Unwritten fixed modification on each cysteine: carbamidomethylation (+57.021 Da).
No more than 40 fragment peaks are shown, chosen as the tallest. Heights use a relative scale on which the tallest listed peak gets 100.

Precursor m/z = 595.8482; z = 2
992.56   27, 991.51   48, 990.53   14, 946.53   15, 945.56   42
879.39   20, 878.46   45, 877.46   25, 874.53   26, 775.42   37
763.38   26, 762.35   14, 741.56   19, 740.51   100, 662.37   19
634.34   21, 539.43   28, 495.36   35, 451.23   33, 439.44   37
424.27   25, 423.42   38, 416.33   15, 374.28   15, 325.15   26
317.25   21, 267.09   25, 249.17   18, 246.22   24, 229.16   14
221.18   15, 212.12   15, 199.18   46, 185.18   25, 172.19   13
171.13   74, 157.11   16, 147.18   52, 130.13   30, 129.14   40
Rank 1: LAEHPNIVAVK
Chance of being right: 99%
PTMs: none; Monoisotopic mass: 1189.6819 Da; Matched intensity: 52%; Bond coverage: 9 of 10; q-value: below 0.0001; Protein: 4-hydroxy-tetrahydrodipicolinate synthase (dapA, I7G0H6); Location: 161-171; Organism: Mycolicibacterium smegmatis; Neutral mass: 1189.682 Da; Residues whose order the peaks leave open: P5-N6
Fragment assignments:
y(1)-H2O 129.14
y(1) 147.18
a(2) 157.11
b(2) 185.18
y(2)-NH3 229.16
y(2) 246.22
y(3) 317.25
y(4) 416.33
y(8)²⁺ 439.44
b(4) 451.23
y(10)²⁺ 539.43
a(6) 634.34
b(6) 662.37
y(7) 740.51
y(7) 13C 741.56
b(7) 775.42
b(8) 874.53
y(8) 877.46
b(9) 945.56
b(9) 13C 946.53

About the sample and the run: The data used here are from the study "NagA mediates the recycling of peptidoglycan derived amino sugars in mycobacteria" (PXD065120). Sample origin: Mycolicibacterium smegmatis. Experimental condition: material: whole cells; medium: Middlebrook 7H9; time: mid-exponential phase (OD600 0.8); genotype: wild type. The digest was prepared with trypsin. Instrument | Orbitrap Fusion. Low-resolution MS/MS; allow 0.5 m/z on fragment masses.